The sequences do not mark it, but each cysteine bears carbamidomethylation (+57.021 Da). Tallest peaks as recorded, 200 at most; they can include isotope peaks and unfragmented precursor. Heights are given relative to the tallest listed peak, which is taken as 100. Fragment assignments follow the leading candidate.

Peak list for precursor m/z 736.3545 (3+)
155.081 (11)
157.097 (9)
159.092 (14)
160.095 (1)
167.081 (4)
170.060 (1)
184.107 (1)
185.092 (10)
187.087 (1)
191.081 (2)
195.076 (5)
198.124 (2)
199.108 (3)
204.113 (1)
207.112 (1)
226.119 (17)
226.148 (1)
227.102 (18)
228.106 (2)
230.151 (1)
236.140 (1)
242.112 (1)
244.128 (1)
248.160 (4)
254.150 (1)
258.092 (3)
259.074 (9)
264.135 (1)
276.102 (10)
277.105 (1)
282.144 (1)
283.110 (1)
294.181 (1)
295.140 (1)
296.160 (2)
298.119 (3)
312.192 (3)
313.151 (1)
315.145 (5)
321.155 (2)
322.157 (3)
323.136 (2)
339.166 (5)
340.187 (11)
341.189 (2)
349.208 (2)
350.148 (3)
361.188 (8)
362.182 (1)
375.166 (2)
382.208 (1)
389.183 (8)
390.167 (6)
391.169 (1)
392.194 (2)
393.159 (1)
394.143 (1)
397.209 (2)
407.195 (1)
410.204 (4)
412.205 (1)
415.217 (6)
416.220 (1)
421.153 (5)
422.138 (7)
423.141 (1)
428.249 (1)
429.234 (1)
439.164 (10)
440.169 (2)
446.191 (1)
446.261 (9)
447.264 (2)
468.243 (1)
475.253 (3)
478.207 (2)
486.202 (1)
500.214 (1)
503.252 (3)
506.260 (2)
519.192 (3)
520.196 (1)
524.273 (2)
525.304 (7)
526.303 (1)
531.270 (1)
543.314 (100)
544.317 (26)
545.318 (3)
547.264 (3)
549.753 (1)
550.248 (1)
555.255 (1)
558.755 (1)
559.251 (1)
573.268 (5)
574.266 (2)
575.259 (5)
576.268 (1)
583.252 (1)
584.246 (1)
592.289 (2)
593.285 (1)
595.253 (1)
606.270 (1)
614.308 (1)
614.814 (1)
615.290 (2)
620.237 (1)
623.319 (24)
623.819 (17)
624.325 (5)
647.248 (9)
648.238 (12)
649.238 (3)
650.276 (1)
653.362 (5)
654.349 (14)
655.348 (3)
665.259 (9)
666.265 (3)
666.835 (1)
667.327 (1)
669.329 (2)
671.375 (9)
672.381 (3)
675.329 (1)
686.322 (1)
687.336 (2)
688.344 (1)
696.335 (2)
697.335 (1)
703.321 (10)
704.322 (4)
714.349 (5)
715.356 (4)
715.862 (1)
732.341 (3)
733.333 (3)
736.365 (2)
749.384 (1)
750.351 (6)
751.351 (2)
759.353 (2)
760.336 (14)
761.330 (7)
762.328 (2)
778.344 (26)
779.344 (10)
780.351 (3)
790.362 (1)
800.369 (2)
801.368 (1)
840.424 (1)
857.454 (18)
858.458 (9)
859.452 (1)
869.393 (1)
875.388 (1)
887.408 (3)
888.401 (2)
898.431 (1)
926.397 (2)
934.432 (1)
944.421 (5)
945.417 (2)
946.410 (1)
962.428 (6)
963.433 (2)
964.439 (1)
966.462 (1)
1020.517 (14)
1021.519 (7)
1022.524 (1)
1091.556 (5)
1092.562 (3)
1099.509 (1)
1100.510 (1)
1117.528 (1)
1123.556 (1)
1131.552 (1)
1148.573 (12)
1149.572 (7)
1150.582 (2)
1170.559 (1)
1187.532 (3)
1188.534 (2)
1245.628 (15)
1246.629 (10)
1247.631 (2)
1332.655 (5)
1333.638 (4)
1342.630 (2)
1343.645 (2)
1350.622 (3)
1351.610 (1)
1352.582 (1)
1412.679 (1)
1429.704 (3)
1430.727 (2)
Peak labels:
248.16,y2
349.21,y3
446.26,y4
543.31,y5
671.38,y6
857.45,y7
429.23,y7^2
1020.52,y8
1091.56,y9
1148.57,y10
1245.63,y11
623.32,y11^2
1332.66,y12
666.84,y12^2
1429.70,y13
276.10,b2
439.16,b3
665.26,b5
778.34,b6
875.39,b7
962.43,b8
1187.53,b11
230.15,y2-H2O
428.25,y4-H2O
525.30,y5-H2O
653.36,y6-H2O
654.35,y6-NH3
840.42,y7-NH3
1131.55,y10-NH3
614.31,y11-H2O^2
1412.68,y13-NH3
258.09,b2-H2O
259.07,b2-NH3
375.17,b3-CH4SO
421.15,b3-H2O
422.14,b3-NH3
519.19,b4-NH3
647.25,b5-H2O
648.24,b5-NH3
714.35,b6-CH4SO
760.34,b6-H2O
898.43,b8-CH4SO
944.42,b8-H2O
750.35,a6
934.43,a8
155.08,int PG
157.10,int PS-CO
167.08,int PS-H2O
185.09,int PS
198.12,int QP-CO
199.11,int PT
226.12,int QP
227.10,int PE
242.11,int SPG
264.14,int PSP-H2O
282.14,int PSP
296.16,int PPT
313.15,int SPGA
315.15,int WQ
322.16,int YW-CO
339.17,int PSPG
340.19,int PEI
350.15,int YW
389.18,int PGAY
390.17,int YPE
397.21,int PPTT
410.20,int PSPGA
478.21,int YWQ
503.25,int YPEI
524.27,int PEIPS
573.27,int PSPGAY
575.26,int YWQP
703.32,int PGAYWQ
159.09,W immonium
160.10,W immonium iso1
228.11,int PE iso1
277.11,b2 iso1
341.19,int PEI iso1
391.17,int YPE iso1
423.14,b3-NH3 iso1
440.17,b3 iso1
447.26,y4 iso1
520.20,b4-NH3 iso1
526.30,y5-H2O iso1
544.32,y5 iso1
545.32,y5 iso2
574.27,int PSPGAY iso1
576.27,int YWQP iso1
614.81,y11-H2O^2 iso1
623.82,y11^2 iso1
624.33,y11^2 iso2
649.24,b5-NH3 iso1
655.35,y6-NH3 iso1
666.27,b5 iso1
672.38,y6 iso1
704.32,int PGAYWQ iso1
715.36,b6-CH4SO iso1
751.35,a6 iso1
779.34,b6 iso1
780.35,b6 iso2
858.46,y7 iso1
945.42,b8-H2O iso1
963.43,b8 iso1
964.44,b8 iso2
1021.52,y8 iso1
1022.52,y8 iso2
1092.56,y9 iso1
1149.57,y10 iso1
1150.58,y10 iso2
1188.53,b11 iso1
1246.63,y11 iso1
1247.63,y11 iso2
Sequences that fit: {"QM[+15.9949]YPEIPSPGAYWQPPTTK": "99%"}
Formula: C102H147N23O30S
Mass error: +0.5 ppm
Bond coverage: 15 of 18
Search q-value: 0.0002

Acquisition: The study's record names Ramazzottius varieornatus and Hypsibius exemplaris. Experimental condition: material: storage cells; treatment: starved 48 h. The protein sample was treated with trypsin for digestion. Which instrument and fragmentation? Orbitrap Exploris 480 and HCD.